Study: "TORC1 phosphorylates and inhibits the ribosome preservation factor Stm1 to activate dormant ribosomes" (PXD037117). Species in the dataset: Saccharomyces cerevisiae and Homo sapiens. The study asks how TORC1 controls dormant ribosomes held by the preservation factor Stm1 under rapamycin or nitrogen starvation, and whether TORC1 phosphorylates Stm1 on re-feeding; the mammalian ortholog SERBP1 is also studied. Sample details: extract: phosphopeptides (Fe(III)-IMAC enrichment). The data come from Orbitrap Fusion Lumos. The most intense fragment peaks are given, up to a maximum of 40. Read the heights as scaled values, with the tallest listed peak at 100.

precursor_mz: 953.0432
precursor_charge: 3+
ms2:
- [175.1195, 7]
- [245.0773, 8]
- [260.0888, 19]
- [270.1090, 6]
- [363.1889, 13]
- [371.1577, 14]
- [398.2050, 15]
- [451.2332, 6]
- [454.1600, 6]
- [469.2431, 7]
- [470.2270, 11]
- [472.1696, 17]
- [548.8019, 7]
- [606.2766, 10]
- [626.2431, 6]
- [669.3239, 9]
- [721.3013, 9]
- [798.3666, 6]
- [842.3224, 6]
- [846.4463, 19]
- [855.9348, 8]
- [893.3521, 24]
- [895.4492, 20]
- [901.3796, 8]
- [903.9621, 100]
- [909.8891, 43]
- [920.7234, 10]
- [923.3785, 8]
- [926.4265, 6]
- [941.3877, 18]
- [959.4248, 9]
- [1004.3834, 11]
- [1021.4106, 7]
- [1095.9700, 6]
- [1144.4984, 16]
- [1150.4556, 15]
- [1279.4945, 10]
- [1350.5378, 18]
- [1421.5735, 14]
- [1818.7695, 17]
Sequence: SGDET[+79.9663]PGSEVPGDKAAEEQGDDQDSEK, fairly high / S[+79.9663]GDETPGSEVPGDKAAEEQGDDQDSEK, very low
The doubt is over which residue is modified.
Chemical formula: C109H170N31O57P
Theoretical neutral mass: 2856.1094 Da
Explained intensity: 63%
Precursor neutral mass: 2856.108 Da
Order not shown by the fragments: S1-D3, E4-T5, G7-E9, P11-K14, G20-D21, Q23-D24, S25-K27
Peak labels for the first candidate: int(DE) = 245.0773, b3 = 260.0888, int(PGD) = 270.1090, y3 = 363.1889, int(PGSE) = 371.1577, int(PGDK) = 398.2050, int(PGDKA) = 469.2431, int(PGSEV) = 470.2270, b5-H3PO4 = 472.1696, y5 = 606.2766, b7-H3PO4 = 626.2431, y6 = 721.3013, b9-H3PO4 = 842.3224, y8 = 893.3521, y17-NH3^2+ = 901.3796, y17^2+ = 909.8891, b10-H3PO4 = 941.3877, y18^2+ = 959.4248, y9-NH3 = 1004.3834, y9 = 1021.4106, y21^2+ = 1095.9700, y22^2+ = 1144.4984, y10 = 1150.4556, y11 = 1279.4945, y12 = 1350.5378, y13 = 1421.5735, y17 = 1818.7695